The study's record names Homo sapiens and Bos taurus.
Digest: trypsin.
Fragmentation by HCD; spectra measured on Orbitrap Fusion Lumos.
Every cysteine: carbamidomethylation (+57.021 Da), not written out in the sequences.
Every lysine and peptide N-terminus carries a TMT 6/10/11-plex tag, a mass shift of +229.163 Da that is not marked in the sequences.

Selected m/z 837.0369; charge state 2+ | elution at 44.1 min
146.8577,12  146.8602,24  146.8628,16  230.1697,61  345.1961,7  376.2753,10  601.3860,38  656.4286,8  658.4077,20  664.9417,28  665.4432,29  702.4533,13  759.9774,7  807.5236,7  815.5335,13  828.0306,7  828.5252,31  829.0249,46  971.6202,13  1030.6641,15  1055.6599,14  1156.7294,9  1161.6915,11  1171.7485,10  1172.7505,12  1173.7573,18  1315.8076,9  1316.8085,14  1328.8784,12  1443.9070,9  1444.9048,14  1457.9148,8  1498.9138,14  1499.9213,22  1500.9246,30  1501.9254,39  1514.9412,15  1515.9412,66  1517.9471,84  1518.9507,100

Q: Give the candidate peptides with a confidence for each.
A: DKITRPGAK
Probability correct: 0.99
Alternative assignments: none

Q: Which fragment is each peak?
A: 230.1697 [tag ion], 345.1961 [b1], 376.2753 [y1], 601.3860 [y4], 656.4286 [y8-NH3++], 664.9417 [y8++], 665.4432 [y8++ 13C], 702.4533 [b2], 815.5335 [b3], 828.0306 [parent-H2O++], 828.5252 [parent-NH3++], 829.0249 [parent-NH3++ 13C], 971.6202 [y7], 1055.6599 [b5-NH3], 1328.8784 [y8]

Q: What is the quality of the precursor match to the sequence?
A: We calculate m/z 837.0375, so the error is -0.7 ppm.

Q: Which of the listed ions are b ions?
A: b1, b2 and b3.